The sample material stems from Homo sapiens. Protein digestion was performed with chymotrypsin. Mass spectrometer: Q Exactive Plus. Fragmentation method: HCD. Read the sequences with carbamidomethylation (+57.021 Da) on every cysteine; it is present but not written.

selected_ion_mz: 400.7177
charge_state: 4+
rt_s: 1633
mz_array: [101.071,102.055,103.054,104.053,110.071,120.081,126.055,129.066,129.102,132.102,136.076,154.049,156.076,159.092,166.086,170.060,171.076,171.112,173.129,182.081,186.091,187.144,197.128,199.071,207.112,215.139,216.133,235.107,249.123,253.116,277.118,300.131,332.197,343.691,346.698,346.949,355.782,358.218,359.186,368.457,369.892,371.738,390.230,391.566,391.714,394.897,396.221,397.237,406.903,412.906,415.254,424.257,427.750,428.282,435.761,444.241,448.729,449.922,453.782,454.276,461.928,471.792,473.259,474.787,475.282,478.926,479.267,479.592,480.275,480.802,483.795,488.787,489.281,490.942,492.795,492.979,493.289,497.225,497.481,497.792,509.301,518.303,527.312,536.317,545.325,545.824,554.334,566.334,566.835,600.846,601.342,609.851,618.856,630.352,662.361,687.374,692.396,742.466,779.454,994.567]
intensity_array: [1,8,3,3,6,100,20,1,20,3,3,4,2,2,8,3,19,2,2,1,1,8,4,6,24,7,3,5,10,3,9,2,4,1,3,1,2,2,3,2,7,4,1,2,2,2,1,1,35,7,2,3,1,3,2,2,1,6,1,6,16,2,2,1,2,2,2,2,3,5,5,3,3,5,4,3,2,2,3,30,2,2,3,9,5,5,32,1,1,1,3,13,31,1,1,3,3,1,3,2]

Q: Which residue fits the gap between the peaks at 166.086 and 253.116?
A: Gap of 87.030 observed, consistent with residue mass 87.032 for serine (S).

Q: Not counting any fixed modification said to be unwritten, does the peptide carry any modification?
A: None.

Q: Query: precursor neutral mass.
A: Computed: 1598.842 Da. Method: (m/z − 1.00728) × 4.

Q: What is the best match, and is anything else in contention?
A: ESFEISKKRNKSF
Match probability: 0.99

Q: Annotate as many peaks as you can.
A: [(102.055, "a1"), (120.081, "imm(F)"), (166.086, "y1"), (199.071, "b2-H2O"), (216.133, "int. SK"), (235.107, "y2-H2O"), (249.123, "int. FE-CO"), (253.116, "y2"), (277.118, "int. FE"), (332.197, "y8 3+"), (346.698, "y11 4+"), (346.949, "y11 4+ M+1"), (368.457, "y12 4+"), (369.892, "y9 3+"), (390.230, "y6 2+"), (412.906, "y10 3+"), (449.922, "b11 3+"), (454.276, "y7 2+"), (461.928, "y11 3+"), (478.926, "b12 3+"), (488.787, "y8-H2O 2+"), (489.281, "y8-NH3 2+"), (490.942, "y12 3+"), (497.792, "y8 2+"), (545.325, "y9-H2O 2+"), (545.824, "y9-NH3 2+"), (554.334, "y9 2+"), (609.851, "y10-H2O 2+"), (618.856, "y10 2+"), (692.396, "y11 2+"), (779.454, "y6"), (994.567, "y8")]